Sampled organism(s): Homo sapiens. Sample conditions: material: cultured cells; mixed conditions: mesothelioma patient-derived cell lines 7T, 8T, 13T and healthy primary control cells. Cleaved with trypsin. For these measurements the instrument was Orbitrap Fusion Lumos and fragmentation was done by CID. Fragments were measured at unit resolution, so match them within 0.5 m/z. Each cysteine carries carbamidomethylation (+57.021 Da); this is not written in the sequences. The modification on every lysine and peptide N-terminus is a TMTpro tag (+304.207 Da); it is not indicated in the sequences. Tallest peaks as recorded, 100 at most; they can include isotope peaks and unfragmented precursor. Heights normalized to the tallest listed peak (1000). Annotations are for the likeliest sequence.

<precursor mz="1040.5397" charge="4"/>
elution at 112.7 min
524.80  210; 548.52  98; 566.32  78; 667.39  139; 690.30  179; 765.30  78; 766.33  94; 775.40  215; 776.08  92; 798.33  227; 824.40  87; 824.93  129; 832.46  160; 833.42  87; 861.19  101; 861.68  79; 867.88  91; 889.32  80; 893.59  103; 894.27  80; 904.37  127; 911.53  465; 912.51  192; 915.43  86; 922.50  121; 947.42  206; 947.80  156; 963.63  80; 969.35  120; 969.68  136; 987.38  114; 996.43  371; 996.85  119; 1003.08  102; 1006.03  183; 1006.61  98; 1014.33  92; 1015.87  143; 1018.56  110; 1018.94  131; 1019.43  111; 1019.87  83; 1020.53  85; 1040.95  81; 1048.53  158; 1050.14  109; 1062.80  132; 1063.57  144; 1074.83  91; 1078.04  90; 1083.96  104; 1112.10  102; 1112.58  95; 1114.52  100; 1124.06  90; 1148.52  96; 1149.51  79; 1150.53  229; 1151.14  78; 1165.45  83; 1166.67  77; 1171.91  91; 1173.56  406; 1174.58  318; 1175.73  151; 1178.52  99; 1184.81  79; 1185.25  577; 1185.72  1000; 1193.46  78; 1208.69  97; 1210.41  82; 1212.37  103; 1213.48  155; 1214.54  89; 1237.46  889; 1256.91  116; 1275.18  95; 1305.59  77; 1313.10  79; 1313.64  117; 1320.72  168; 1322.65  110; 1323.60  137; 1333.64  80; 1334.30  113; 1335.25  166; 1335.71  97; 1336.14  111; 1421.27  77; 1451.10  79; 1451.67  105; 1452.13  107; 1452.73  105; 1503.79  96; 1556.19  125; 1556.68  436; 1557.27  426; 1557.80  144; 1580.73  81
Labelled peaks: 524.80 (b(6)++), 667.39 (b(3)+), 798.33 (b(4)+), 832.46 (b(11)++), 867.88 (b(12)++), 911.53 (b(5)+ or b(13)++), 996.43 (b(20)+++), 1018.56 (b(15)++), 1048.53 (b(6)+), 1062.80 (y(15)++), 1112.10 (y(16)++), 1173.56 (y(10)+), 1174.58 (y(10)+ iso1), 1305.59 (b(28)+++), 1313.10 (y(20)++), 1320.72 (y(11)+), 1451.10 (y(22)++), 1556.68 (y(24)++)
Peptide call: FSQMLHPIFEEASDVIKEEFPNENQVVFAR - confident
Molecular formula: C177[13C]14H290N42[15N]4O55S; Calculated monoisotopic mass: 4158.1381 Da; Precursor mass error: -2.0 ppm; Bond coverage: 12 of 29; Neutral mass: 4158.130 Da; Stretches of unproven order: F1-Q3, L5-H6, P7-I8, F9-E10, S13-D14, I16-E19, P21-F28, A29-R30